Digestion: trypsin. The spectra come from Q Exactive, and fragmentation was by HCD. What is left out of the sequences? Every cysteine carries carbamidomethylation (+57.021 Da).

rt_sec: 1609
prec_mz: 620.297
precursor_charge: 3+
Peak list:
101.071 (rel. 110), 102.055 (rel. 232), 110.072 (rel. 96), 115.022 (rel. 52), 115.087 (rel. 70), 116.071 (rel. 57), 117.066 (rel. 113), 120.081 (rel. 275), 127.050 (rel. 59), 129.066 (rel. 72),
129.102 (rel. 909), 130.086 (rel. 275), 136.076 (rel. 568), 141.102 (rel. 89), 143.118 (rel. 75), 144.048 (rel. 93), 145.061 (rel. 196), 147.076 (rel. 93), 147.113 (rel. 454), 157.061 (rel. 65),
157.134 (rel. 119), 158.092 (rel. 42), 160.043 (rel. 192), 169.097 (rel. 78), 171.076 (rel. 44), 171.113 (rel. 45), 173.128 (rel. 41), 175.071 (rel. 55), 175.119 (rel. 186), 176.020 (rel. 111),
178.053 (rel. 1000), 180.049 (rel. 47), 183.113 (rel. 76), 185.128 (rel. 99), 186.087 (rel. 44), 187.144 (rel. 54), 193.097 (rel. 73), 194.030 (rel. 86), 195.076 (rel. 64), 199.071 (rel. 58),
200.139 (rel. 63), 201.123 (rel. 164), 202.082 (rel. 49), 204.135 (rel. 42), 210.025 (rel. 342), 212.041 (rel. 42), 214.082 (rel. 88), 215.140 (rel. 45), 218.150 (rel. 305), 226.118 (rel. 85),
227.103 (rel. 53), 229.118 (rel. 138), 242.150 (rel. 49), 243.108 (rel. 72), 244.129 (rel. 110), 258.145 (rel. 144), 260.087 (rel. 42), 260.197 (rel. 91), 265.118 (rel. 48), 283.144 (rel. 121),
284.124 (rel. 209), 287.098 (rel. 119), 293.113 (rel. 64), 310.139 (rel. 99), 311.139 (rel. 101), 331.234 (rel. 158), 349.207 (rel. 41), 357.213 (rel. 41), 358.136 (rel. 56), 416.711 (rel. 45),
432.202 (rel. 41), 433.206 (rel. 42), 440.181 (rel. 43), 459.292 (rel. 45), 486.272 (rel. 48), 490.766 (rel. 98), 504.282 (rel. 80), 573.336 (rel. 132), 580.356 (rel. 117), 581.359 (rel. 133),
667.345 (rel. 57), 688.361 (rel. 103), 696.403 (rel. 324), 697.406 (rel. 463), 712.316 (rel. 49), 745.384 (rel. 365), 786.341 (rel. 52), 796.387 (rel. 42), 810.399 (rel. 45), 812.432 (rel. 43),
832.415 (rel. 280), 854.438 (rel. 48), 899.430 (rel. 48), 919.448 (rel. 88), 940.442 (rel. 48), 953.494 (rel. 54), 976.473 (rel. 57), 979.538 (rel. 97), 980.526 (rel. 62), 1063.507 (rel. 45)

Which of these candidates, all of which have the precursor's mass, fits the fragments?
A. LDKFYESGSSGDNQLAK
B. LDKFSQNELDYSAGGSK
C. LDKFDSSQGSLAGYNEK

A, that is, LDKFYESGSSGDNQLAK.

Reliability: confident, 99%
Marked peaks: 129.102 y1-18, 136.076 immonium Y, 147.113 y1, 745.384 y7, 218.150 y2, 832.415 y8, 130.086 y1-17, 120.081 immonium F, 102.055 immonium E, 201.123 a2, 331.234 y3, 229.118 b2, 573.336 y5, 287.098 internal GDN, 101.071 immonium Q, 244.129 b4-17^2+, 688.361 y6, 919.448 y9, 504.282 b4, 200.139 y2-18, 976.473 y10, 667.345 b5, 358.136 internal DNQ, 486.272 b4-18, 940.442 b8, 1063.507 y11, 416.711 y8^2+, 459.292 y4, 440.181 internal FYE, 433.206 b7-18^2+, 260.087 internal SGD, 796.387 b6, 357.213 b3